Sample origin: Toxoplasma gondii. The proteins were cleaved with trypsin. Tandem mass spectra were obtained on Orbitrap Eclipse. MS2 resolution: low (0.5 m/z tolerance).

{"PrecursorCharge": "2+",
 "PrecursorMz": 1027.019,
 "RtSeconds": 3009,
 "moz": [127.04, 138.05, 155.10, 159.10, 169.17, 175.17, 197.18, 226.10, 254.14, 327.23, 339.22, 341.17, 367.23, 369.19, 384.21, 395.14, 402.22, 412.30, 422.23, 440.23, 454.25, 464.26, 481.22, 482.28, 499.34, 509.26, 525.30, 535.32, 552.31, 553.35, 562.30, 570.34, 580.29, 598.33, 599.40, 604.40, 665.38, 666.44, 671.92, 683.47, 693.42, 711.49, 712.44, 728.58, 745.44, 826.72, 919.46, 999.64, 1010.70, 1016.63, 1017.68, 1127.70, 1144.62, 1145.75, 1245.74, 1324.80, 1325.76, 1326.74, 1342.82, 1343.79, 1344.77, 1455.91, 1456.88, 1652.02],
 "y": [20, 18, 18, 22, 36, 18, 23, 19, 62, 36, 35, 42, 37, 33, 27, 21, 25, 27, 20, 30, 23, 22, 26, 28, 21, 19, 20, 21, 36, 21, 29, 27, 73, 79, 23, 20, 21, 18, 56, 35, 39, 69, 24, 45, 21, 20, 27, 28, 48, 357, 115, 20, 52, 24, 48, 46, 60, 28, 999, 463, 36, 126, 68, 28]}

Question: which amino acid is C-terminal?
Arginine (R)

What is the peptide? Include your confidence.
  SAADGPVLPTQPSSSLNQGAR | firm, 99%

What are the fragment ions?
- 1342.82: y13+
- 1343.79: y13+ isotope
- 1016.63: y10+
- 1455.91: y14+
- 1017.68: y10+ isotope
- 598.33: b7+
- 580.29: b7-H2O+
- 711.49: b8+
- 1456.88: y14+ isotope
- 1325.76: y13-NH3+
- 671.92: y13++
- 1144.62: y11+
- 1245.74: y12+
- 1324.80: y13-H2O+
- 693.42: b8-H2O+
- 327.23: b4-H2O+
- 683.47: a8+
- 1652.02: y16+
- 999.64: y10-NH3+
- 482.28: b6-NH3+
- 1326.74: y13-NH3+ isotope
- 919.46: y9+
- 570.34: a7+
- 384.21: b5-H2O+
- 481.22: b6-H2O+
- 402.22: b5+
- 1145.75: y11+ isotope
- 712.44: b8+ isotope
- 599.40: b7+ isotope
- 159.10: b2+
- 499.34: b6+
- 745.44: y7+
- 1127.70: y11-NH3+
- 175.17: y1+

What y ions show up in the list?
y1, y7, y9, y10, y11, y12, y13, y14 and y16.